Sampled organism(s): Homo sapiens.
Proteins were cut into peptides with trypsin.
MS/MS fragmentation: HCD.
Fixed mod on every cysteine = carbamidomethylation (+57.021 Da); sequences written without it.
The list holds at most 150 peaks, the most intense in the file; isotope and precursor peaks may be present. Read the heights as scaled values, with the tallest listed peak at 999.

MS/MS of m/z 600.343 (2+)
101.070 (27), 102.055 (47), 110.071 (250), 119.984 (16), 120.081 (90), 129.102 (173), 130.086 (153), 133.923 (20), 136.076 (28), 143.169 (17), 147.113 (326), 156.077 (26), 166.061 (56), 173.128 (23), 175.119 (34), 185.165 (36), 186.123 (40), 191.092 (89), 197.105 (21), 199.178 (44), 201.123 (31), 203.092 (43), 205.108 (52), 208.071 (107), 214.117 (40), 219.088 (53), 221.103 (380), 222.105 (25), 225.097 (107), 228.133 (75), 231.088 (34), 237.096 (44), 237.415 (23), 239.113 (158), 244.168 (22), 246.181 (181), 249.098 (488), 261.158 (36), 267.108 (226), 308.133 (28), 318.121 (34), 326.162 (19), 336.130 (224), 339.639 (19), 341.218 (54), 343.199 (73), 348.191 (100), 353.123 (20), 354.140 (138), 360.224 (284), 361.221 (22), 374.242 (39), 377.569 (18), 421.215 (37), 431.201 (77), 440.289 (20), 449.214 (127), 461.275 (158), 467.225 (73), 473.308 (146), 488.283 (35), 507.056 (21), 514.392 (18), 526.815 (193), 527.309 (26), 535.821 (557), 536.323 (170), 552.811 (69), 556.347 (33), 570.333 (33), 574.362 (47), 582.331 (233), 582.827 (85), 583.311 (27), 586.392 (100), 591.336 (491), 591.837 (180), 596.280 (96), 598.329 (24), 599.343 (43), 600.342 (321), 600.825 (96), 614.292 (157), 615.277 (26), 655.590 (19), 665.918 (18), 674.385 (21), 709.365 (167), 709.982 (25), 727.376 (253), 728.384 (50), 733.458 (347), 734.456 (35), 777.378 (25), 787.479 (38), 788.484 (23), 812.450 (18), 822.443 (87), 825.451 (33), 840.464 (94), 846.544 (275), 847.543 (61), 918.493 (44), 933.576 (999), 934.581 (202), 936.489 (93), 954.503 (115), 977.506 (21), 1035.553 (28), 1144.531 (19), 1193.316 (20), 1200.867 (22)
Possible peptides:
1. [Acetyl]-SHSIFLINVK (prob. 99%)
PTMs: acetylation on the N-terminus | Chemical formula: C56H90N14O15 | Matched intensity: 78% | Bond coverage: 9 of 9 | Taxon: Homo sapiens | Precursor neutral mass: 1198.671 Da | Stretches of unproven order: none
Peak annotations: 147.113 -> y1; 246.181 -> y2; 360.224 -> y3; 473.308 -> y4; 586.392 -> y5; 733.458 -> y6; 846.544 -> y7; 933.576 -> y8; 535.821 -> y9²⁺; 267.108 -> b2; 354.140 -> b3; 467.225 -> b4; 614.292 -> b5; 727.376 -> b6; 840.464 -> b7; 954.503 -> b8; 129.102 -> y1-H2O; 130.086 -> y1-NH3; 343.199 -> y3-NH3; 526.815 -> y9-H2O²⁺; 527.309 -> y9-NH3²⁺; 249.098 -> b2-H2O; 336.130 -> b3-H2O; 449.214 -> b4-H2O; 596.280 -> b5-H2O; 709.365 -> b6-H2O; 822.443 -> b7-H2O; 936.489 -> b8-H2O; 1035.553 -> b9-H2O; 102.055 -> a1; 239.113 -> a2; 591.336 -> precursor-H2O²⁺; 600.342 -> precursor²⁺; 173.128 -> int. SI-CO; 186.123 -> int. NV-CO; 197.105 -> int. HS-CO; 201.123 -> int. SI; 214.117 -> int. NV; 225.097 -> int. HS; 228.133 -> int. IN; 261.158 -> int. IF; 341.218 -> int. LIN; 348.191 -> int. SIF; 374.242 -> int. IFL; 440.289 -> int. LINV; 461.275 -> int. SIFL; 488.283 -> int. FLIN; 110.071 -> imm. H; 120.081 -> imm. F; 536.323 -> y9²⁺ isotope; 591.837 -> precursor-H2O²⁺ isotope; 728.384 -> b6 isotope; 734.456 -> y6 isotope; 847.543 -> y7 isotope; 934.581 -> y8 isotope